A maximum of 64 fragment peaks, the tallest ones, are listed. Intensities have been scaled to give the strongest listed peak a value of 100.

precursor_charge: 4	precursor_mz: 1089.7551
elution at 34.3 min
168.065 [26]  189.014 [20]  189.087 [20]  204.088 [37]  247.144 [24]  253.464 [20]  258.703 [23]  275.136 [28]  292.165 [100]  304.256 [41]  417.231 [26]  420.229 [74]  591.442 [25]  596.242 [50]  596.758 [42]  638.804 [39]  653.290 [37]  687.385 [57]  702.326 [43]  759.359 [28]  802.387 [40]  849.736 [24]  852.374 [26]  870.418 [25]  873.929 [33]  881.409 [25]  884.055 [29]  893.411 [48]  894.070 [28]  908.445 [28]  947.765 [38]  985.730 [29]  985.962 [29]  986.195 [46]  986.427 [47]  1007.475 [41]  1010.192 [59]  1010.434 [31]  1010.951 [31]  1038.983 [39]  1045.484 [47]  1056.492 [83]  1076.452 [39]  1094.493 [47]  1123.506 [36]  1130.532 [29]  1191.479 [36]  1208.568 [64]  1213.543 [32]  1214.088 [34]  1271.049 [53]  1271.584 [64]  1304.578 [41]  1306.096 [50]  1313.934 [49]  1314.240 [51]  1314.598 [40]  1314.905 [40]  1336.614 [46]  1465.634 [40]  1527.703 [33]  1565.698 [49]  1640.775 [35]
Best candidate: YKQESSESHN[Deamidated]IVITEHEVAQDDHLTQQYNEDRNPIST 0.95
Modified residues: deamidation on N10 | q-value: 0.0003 | Precursor neutral mass: 4354.991 Da
Identified fragments: 417.231 (y4); 687.385 (y6); 1045.484 (y9); 1208.568 (y10); 1336.614 (y11); 1565.698 (y13); 908.445 (y15²⁺); 1640.775 (y28²⁺); 292.165 (b2); 420.229 (b3); 275.136 (b4²⁺); 852.374 (b7); 1076.452 (b9); 1191.479 (b10); 596.242 (b10²⁺); 1304.578 (b11); 702.326 (b12²⁺); 873.929 (b15²⁺); 1056.492 (b18²⁺); 1213.543 (b21²⁺); 1271.049 (b22²⁺); 893.411 (b23³⁺); 1007.475 (b26³⁺); 1313.934 (b33³⁺); 189.087 (y2-H2O)

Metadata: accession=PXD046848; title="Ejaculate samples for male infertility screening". The material is from Homo sapiens. Enzyme used for proteolysis: trypsin. What were the spectra measured on? Q Exactive HF.